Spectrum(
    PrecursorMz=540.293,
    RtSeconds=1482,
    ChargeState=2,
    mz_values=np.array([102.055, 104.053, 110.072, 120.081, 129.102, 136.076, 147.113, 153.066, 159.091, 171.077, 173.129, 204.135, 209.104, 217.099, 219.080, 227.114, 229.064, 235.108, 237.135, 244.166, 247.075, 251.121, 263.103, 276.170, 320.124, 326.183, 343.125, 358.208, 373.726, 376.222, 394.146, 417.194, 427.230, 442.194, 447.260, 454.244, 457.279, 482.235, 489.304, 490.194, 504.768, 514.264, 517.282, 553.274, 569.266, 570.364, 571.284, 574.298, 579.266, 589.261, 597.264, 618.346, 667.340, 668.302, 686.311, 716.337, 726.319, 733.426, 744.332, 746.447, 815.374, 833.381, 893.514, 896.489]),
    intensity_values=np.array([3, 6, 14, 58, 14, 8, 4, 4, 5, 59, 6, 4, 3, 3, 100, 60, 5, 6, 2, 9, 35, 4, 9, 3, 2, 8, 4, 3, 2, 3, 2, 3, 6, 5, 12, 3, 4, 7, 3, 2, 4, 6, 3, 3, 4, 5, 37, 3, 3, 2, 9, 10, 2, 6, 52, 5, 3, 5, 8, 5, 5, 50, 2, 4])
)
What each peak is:
- y1, 147.113
- y2, 204.135
- y4, 376.222
- y5, 489.304
- y6, 618.346
- y7, 746.447
- y7^2+, 373.726
- y8, 893.514
- y8^2+, 447.260
- y9^2+, 504.768
- y1-H2O, 129.102
- y4-H2O, 358.208
- E immonium, 102.055
- F immonium, 120.081
Leading candidate: ADFKELTAGK
Certainty: 95%
Modified residues: none
Chemical formula: C48H78N12O16
Theoretical neutral mass: 1078.5659 Da
Backbone bonds with an ion: 8 of 9
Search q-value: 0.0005
Protein: 5,10-methylenetetrahydromethanopterin reductase (mer, Q6M159)
Protein positions: 119-128
Organism: Methanococcus maripaludis
Observed mass: 1078.571 Da
Residues the ladder does not order: T7-A8

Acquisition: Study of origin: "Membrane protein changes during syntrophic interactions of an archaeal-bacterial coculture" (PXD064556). The study's record names Nitratidesulfovibrio vulgaris str. Hildenborough and Methanococcus maripaludis S2. The sample: treatment: monoculture; material: whole cells; medium: CCMA medium, anaerobic, 37 °C; time: stationary phase. The digesting enzyme was trypsin. The mass spectrometer used was Orbitrap Exploris 480, with HCD as the fragmentation method.